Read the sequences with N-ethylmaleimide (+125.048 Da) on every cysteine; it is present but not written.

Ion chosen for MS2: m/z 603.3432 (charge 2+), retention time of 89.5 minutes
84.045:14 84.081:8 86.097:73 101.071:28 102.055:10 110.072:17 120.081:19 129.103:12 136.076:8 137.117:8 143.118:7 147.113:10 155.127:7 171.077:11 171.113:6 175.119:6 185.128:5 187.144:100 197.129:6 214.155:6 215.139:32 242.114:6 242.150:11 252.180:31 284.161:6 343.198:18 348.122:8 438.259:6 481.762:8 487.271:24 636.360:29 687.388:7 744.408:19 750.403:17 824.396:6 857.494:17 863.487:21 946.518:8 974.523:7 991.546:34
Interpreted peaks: 155.127 = y1; 252.180 = y2; 438.259 = y3; 636.360 = y5; 750.403 = y6; 863.487 = y7; 991.546 = y8; 215.139 = b2; 343.198 = b3; 137.117 = y1-H2O; 974.523 = y8-NH3; 487.271 = y8-H2O++; 197.129 = b2-H2O; 187.144 = a2; 214.155 = int(IQ-CO); 242.150 = int(IQ); 84.045 = immonium Q-NH3; 86.097 = immonium L/I; 101.071 = immonium Q
Sequence: TIQLNPTWPK(+8.01) (confident)
Mods: a heavy SILAC label on K10 | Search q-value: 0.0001 | Organism: Drosophila melanogaster | Neutral mass: 1204.672 Da

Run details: The biological source of the sample is Drosophila melanogaster. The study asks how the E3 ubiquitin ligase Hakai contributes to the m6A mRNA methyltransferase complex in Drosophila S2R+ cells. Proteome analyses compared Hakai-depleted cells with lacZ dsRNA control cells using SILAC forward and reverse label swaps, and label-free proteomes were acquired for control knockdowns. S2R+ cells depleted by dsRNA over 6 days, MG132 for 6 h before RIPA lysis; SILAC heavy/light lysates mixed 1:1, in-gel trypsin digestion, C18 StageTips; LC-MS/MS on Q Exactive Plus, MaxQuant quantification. Sample conditions: strain: S2R+; material: cells; silac mix: Hakai knockdown (heavy) vs lacZ control knockdown (light), forward. Proteolysis was carried out with trypsin. Instrument = Q Exactive Plus; fragmentation = HCD.